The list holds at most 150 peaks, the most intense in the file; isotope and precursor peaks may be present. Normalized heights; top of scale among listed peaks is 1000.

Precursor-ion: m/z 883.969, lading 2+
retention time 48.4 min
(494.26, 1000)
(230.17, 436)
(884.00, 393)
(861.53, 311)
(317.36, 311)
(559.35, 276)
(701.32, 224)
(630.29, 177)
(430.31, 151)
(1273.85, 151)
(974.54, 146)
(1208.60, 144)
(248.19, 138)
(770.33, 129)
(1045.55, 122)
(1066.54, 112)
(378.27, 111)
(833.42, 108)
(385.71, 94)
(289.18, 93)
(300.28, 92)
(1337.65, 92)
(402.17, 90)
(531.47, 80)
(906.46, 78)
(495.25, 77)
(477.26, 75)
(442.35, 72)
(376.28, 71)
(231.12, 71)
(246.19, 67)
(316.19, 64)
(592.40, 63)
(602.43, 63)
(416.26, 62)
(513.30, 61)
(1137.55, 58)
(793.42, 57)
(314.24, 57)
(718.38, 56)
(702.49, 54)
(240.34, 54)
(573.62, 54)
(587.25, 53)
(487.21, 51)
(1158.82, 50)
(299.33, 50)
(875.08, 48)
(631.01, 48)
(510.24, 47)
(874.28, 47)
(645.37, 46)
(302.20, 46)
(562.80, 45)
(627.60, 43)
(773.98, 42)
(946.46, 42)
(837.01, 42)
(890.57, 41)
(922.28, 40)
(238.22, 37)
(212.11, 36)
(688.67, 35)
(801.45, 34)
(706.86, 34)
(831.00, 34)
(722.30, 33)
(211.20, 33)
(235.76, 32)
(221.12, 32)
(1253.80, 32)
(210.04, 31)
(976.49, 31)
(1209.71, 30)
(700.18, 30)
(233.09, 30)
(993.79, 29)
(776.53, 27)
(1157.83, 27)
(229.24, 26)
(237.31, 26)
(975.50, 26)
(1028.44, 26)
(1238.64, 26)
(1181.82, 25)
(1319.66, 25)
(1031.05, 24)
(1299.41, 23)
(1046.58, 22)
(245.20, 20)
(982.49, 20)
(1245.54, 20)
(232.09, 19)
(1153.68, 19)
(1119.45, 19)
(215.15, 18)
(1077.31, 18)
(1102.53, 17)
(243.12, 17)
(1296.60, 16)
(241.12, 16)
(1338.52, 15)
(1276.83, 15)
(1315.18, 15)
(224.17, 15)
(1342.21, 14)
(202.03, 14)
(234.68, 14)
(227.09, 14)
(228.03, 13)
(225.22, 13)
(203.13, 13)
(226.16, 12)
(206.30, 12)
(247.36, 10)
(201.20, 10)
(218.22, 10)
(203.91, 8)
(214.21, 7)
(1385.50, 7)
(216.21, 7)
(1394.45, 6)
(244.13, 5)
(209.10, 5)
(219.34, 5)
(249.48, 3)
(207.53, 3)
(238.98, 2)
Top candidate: [+229.1629]-SLEAAC[+57.0215]LALDVGYR (secure, 99%)
Bonds covered: 9 of 13
Observed mass: 1765.923 Da
Annotation: a1 at 289.18; b1 at 317.36; y3-NH3 at 378.27; a2 at 402.17; b2 at 430.31; y4-NH3 at 477.26; y4 at 494.26; y4 isotope at 495.25; b3 at 559.35; a4 at 602.43; b4 at 630.29; b5 at 701.32; b5 isotope at 702.49; y6 at 722.30; y7 at 793.42; a6 at 833.42; b6 at 861.53; y8 at 906.46; b7 at 974.54; b7 isotope at 975.50; b8 at 1045.55; b8 isotope at 1046.58; y9 at 1066.54; y10 at 1137.55; y11 at 1208.60; y11 isotope at 1209.71; b10 at 1273.85; y12-H2O at 1319.66; y12 at 1337.65; y12 isotope at 1338.52

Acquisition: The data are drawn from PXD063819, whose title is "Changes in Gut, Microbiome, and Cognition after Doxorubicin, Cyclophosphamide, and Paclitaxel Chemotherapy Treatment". The sample was obtained from Mus musculus. Proteins were proteolysed with trypsin. The mass spectrometer used for acquisition was Orbitrap Eclipse. MS2 resolution: low (0.5 m/z tolerance).